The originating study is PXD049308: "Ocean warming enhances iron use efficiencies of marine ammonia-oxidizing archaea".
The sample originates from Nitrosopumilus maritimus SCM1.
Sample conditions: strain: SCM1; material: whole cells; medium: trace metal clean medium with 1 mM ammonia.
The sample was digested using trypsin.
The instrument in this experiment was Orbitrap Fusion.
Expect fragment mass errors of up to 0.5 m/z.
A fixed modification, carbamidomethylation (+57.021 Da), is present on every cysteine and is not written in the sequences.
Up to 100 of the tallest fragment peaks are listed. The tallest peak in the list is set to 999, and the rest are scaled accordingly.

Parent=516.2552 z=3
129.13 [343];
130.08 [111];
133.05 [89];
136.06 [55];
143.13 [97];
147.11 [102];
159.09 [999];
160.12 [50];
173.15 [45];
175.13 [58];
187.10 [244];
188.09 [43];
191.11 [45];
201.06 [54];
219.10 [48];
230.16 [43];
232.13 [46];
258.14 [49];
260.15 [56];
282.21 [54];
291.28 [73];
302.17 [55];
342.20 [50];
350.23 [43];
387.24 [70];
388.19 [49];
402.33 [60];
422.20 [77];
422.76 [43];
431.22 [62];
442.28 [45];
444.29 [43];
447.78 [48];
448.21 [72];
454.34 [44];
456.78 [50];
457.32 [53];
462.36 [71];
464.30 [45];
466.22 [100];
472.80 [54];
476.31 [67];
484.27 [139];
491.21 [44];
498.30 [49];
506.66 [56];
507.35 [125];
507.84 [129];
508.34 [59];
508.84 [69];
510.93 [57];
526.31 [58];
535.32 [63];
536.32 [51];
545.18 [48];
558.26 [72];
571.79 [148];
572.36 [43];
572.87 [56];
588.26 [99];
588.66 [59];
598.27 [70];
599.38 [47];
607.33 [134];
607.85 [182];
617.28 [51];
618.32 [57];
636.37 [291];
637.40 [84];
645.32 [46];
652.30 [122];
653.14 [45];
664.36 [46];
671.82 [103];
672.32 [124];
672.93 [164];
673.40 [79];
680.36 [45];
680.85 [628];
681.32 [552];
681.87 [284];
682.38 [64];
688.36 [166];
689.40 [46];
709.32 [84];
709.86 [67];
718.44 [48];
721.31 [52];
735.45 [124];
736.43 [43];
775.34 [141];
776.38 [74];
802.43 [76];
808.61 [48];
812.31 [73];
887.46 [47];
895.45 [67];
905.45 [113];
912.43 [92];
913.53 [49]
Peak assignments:
129.13  y1-H2O
147.11  y1
159.09  a2
187.10  b2
476.31  y4
571.79  y10^2+
607.33  y11^2+ or a6
671.82  y12-H2O^2+
680.85  y12^2+
688.36  y6
689.40  y6 isotope
775.34  y7
776.38  y7 isotope
912.43  y8
913.53  y8 isotope
Proposed sequence: SVFATEHSPDNSKK (confidence 99%)
Formula: C66H103N19O24
Intensity explained: 34%
Bond coverage: 7 of 13
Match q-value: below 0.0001
Taxon: Nitrosopumilus maritimus
Measured neutral mass: 1545.744 Da
Order taken from the database: S1-V2, F3-A4, T5-E6, P9-D10, N11-K13